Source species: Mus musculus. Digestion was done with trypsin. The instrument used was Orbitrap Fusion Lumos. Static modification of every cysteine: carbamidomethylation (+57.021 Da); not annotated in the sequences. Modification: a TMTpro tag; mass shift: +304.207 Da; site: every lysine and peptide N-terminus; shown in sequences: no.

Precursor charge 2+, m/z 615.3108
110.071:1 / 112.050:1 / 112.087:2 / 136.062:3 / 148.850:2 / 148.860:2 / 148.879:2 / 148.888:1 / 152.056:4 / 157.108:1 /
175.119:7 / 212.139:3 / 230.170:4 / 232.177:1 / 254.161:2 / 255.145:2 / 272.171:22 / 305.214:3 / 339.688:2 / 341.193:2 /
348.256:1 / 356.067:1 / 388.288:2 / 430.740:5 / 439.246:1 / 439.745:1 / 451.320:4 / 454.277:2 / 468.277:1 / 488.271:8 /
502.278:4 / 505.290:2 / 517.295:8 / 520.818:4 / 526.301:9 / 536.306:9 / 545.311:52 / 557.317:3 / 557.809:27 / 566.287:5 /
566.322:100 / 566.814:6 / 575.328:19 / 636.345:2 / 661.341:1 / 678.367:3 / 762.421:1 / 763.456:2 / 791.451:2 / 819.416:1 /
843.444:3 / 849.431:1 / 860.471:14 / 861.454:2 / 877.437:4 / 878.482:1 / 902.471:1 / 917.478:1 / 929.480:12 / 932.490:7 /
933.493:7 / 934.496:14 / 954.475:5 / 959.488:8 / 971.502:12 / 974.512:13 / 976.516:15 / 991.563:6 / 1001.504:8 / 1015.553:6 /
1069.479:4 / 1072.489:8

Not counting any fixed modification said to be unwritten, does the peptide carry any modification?
Yes, this peptide carries phosphorylation on S5.

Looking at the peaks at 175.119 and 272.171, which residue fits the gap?
The gap is 97.052, which matches proline (P), residue mass 97.053.

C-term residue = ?
Arginine, symbol R.

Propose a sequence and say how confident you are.
GCRLS[Phospho]PR 99%

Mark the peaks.
imm. R-NH3 112.09, y1-H2O 157.11, y1 175.12, y2-H2O 254.16, y2-NH3 255.15, y2 272.17, tag ion 305.21, y3-H3PO4 341.19, b5-H3PO4++ 430.74, y4-H3PO4 454.28, p-H3PO4++ 566.32, b3-NH3 661.34, b3 678.37, a4 763.46, b4 791.45, b5-H3PO4 860.47

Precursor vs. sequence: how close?
Calculation gives m/z 615.3109, hence an error of -0.2 ppm.

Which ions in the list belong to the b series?
b3 and b4.